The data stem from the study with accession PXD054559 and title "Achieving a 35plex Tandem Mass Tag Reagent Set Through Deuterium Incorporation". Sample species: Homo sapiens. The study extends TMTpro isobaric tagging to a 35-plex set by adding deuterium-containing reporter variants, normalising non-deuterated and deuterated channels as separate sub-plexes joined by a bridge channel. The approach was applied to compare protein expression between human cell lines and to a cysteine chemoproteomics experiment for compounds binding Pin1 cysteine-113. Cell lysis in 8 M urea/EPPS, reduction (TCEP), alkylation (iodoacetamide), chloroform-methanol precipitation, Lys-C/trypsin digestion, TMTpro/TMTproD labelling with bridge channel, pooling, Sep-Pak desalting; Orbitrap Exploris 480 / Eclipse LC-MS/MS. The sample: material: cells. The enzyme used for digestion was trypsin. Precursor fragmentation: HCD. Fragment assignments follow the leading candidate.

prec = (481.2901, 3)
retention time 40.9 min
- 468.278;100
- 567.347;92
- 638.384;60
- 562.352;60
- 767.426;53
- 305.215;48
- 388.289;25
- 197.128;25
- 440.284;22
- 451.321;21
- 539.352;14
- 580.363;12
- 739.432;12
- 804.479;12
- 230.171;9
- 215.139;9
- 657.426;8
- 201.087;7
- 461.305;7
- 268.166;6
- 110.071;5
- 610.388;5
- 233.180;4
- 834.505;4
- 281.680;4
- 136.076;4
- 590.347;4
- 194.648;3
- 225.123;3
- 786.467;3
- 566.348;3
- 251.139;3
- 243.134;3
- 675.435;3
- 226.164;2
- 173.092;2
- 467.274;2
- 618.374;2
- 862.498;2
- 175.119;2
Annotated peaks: 451.321 y1, 226.164 y1++, 562.352 y2, 281.680 y2++, 675.435 y3, 804.479 y4, 468.278 b1, 567.347 b2, 638.384 b3, 767.426 b4, 657.426 y3-H2O, 786.467 y4-H2O, 862.498 b5-H2O, 440.284 a1, 539.352 a2, 610.388 a3, 739.432 a4, 173.092 internal AE-CO, 197.128 internal IE[-18.0106]-CO, 201.087 internal AE, 215.139 internal EI-CO, 225.123 internal IE[-18.0106], 243.134 internal EI, 136.076 imm. Y, 305.215 whole tag
ID: [+304.2071]-YVAEIE[-18.0106]K[+304.2071]
Assignment confidence: 70%
Other contenders: anything else (30%)
Observed mass: 1440.848 Da